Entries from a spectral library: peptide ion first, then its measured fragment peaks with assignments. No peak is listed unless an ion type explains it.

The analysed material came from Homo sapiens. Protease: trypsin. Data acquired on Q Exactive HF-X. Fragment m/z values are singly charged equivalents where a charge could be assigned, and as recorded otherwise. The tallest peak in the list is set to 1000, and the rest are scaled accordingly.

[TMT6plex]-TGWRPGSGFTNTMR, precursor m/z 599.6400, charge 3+
m/z 104.053 (I 51) (Imm-M)
m/z 112.087 (I 68) (Imm-R-17)
m/z 120.081 (I 67) (Imm-F)
m/z 158.092 (I 67) (y1-17)
m/z 159.092 (I 55) (Imm-W)
m/z 175.119 (I 336) (y1)
m/z 230.170 (I 230) (cleaved tag)
m/z 289.133 (I 43) (y2-17)
m/z 331.217 (I 41) (b1)
m/z 388.239 (I 87) (b2)
m/z 521.250 (I 30) (y4)
m/z 546.324 (I 108) (a3)
m/z 622.298 (I 65) (y5)
m/z 702.425 (I 32) (a4)
m/z 713.393 (I 132) (b4-17)
m/z 730.420 (I 120) (b4)
m/z 769.366 (I 30) (y6)
m/z 826.388 (I 70) (y7)
m/z 913.419 (I 46) (y8)
m/z 970.442 (I 98) (y9)
m/z 1028.546 (I 48) (b8)
m/z 1067.494 (I 338) (y10)
m/z 1147.627 (I 130) (a9)
m/z 1175.616 (I 83) (b9)
m/z 1248.668 (I 53) (a10)
m/z 1258.654 (I 49) (b10-18)
m/z 1276.663 (I 106) (b10)
m/z 1362.710 (I 35) (a11)
m/z 1390.706 (I 240) (b11)
m/z 1463.759 (I 144) (a12)
m/z 1466.694 (I 81) (y13)
m/z 1473.743 (I 55) (b12-18)
m/z 1491.756 (I 72) (b12)
m/z 1796.903 (I 1000) (prec)
Estimated confidence: 0.99

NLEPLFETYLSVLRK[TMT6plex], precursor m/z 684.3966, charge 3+
m/z 102.055 (I 157) (Imm-E)
m/z 120.081 (I 424) (Imm-F)
m/z 136.076 (I 279) (Imm-Y)
m/z 200.140 (I 684) (a2)
m/z 211.108 (I 276) (b2-17)
m/z 228.135 (I 430) (b2)
m/z 230.171 (I 505) (cleaved tag)
m/z 357.178 (I 167) (b3)
m/z 376.277 (I 751) (y1)
m/z 487.255 (I 103) (internal EPLF)
m/z 588.302 (I 81) (internal PLFET)
m/z 831.562 (I 144) (y5)
m/z 1107.708 (I 162) (y7)
m/z 1208.762 (I 400) (y8)
m/z 1337.802 (I 267) (y9)
m/z 1484.870 (I 633) (y10)
m/z 1597.958 (I 269) (y11)
m/z 1695.011 (I 1000) (y12)
Estimated confidence: 0.98

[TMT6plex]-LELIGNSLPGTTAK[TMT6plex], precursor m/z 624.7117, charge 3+
m/z 155.082 (I 168) (internal PG)
m/z 172.072 (I 58) (internal GN)
m/z 184.072 (I 54) (internal NS-18)
m/z 202.082 (I 31) (internal NS)
m/z 230.170 (I 453) (cleaved tag)
m/z 238.119 (I 51) (internal PGT-18)
m/z 241.093 (I 129) (internal GNS-18)
m/z 256.129 (I 107) (internal PGT)
m/z 259.104 (I 46) (internal GNS)
m/z 315.259 (I 52) (a1)
m/z 343.254 (I 105) (b1)
m/z 376.276 (I 483) (y1)
m/z 444.302 (I 53) (a2)
m/z 447.313 (I 398) (y2)
m/z 472.297 (I 399) (b2)
m/z 548.361 (I 305) (y3)
m/z 557.386 (I 80) (a3)
m/z 585.381 (I 758) (b3)
m/z 649.409 (I 152) (y4)
m/z 670.471 (I 59) (a4)
m/z 688.419 (I 102) (y5-18)
m/z 698.465 (I 549) (b4)
m/z 706.430 (I 331) (y5)
m/z 755.487 (I 371) (b5)
m/z 785.473 (I 279) (y6-18)
m/z 803.483 (I 1000) (y6)
m/z 841.534 (I 58) (a6)
m/z 869.530 (I 313) (b6)
m/z 928.568 (I 134) (a7)
m/z 938.551 (I 439) (b7-18)
m/z 956.562 (I 433) (b7)
m/z 1041.650 (I 44) (a8)
m/z 1051.636 (I 41) (b8-18)
m/z 1069.647 (I 47) (b8)
Estimated confidence: 0.99